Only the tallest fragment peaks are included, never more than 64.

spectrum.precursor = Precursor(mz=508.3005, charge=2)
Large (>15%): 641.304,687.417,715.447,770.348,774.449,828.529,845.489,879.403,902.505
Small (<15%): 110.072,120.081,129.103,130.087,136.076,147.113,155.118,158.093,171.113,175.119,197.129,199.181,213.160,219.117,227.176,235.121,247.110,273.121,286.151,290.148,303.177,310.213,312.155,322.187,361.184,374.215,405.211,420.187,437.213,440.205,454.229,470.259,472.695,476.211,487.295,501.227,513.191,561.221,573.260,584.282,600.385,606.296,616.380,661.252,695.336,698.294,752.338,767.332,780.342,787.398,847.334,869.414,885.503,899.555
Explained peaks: 902.505 = y10, 774.449 = y8, 845.489 = y9, 687.417 = y7, 487.295 = y5, 600.385 = y6, 175.119 = y1, 374.215 = y4, 171.113 = b2, 199.181 = internal-LL-CO, 227.176 = internal-LL, 158.093 = y1-NH3, 303.177 = y3, 286.151 = y3-NH3
Top hit: IGASSLLAGAR (very strong)
Backbone bonds with an ion: 9 of 10
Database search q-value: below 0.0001
Taxon: Toxoplasma gondii
Likely co-fragmented peptide: M[Oxidation]VEGFFDR, 2+, precursor 508.73. Ions: 247.110 = b2, 290.148 = y2, 437.213 = y3, 584.282 = y4, 641.304 = y5, 770.348 = y6, 869.414 = y7

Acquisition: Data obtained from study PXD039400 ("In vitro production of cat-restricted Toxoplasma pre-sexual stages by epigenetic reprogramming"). The study's record names Homo sapiens and Toxoplasma gondii RH. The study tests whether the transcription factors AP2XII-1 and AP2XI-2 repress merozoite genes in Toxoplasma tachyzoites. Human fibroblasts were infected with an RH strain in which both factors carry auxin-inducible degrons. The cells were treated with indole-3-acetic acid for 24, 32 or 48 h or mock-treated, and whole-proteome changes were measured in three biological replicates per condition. Proteins were cut into peptides with trypsin. MS/MS acquired on Q Exactive HF.